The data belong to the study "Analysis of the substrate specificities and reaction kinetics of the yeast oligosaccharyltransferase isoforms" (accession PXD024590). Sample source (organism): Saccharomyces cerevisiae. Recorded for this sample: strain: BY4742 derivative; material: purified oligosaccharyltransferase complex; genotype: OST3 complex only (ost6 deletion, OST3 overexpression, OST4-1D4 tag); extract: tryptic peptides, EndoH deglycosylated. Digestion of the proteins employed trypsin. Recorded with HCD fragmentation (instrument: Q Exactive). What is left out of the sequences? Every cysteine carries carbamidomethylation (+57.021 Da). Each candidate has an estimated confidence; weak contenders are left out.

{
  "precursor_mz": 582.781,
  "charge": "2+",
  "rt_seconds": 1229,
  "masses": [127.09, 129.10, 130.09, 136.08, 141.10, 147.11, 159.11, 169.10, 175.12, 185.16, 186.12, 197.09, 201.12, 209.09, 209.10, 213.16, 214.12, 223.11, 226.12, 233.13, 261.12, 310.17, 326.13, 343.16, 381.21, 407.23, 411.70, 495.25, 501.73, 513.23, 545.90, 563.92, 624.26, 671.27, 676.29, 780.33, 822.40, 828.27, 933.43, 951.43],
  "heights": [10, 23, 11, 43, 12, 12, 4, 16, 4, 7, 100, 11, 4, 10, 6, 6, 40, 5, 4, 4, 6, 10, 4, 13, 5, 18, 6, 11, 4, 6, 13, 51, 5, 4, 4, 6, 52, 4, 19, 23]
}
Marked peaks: [(129.10, "y1-H2O"), (130.09, "y1-NH3"), (136.08, "Imm-Y"), (147.11, "y1"), (186.12, "a2"), (197.09, "b2-NH3"), (214.12, "b2"), (310.17, "y2"), (326.13, "b3-NH3"), (343.16, "b3"), (381.21, "y3"), (411.70, "y7 2+"), (495.25, "y4"), (513.23, "int PTENA"), (676.29, "int PTENAY"), (822.40, "y7"), (933.43, "y8-H2O"), (951.43, "y8")]
ID: NVEPTENAYK
Posterior probability: 99%
Chemical formula: C50H77N13O19
Calculated mass: 1163.5459 Da
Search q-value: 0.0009
From protein: Nucleoporin NUP60 (NUP60, P39705)
Organism: Saccharomyces cerevisiae
Observed mass: 1163.547 Da